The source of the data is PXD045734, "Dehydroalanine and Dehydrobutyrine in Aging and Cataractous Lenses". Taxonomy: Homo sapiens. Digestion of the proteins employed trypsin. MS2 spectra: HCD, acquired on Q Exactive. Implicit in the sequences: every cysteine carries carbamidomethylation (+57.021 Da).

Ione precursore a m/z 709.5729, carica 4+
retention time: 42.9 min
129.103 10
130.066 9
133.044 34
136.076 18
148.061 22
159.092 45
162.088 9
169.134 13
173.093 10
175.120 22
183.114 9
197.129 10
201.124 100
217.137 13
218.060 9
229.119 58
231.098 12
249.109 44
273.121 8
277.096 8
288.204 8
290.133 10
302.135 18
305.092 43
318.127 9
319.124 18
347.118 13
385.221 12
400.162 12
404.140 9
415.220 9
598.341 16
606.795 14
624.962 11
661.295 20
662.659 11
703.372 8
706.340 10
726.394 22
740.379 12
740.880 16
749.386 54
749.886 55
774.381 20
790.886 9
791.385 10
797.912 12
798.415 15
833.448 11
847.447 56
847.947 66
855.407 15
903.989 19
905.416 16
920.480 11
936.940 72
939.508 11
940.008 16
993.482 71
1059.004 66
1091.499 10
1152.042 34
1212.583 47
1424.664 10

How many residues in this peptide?
Length: 22 residues.

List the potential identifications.
VESGCWMIYERPN(deam)YQ(deam)GHQYFLR (confidence 0.98)

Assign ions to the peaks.
a2 201.124; y14^2 936.940; y15^2 993.482; y16^2 1059.004; b2 229.119; y9 1212.583; imm W 159.092; internal SGC 305.092; y17^2 1152.042; imm C(cam) 133.044; y1 175.120; y5 726.394; imm Y 136.076; internal CW-CO 319.124; y4 598.341; y13^2 855.407; y9^2 606.795; internal CW 347.118; y15^3 662.659; y7 920.480; y14^3 624.962; y12^2 13C 791.385; y11 1424.664; y16^3 706.340; internal WM-CO 290.133; y12^2 790.886; internal GC 218.060; internal WM 318.127; internal GCW 404.140; y2 288.204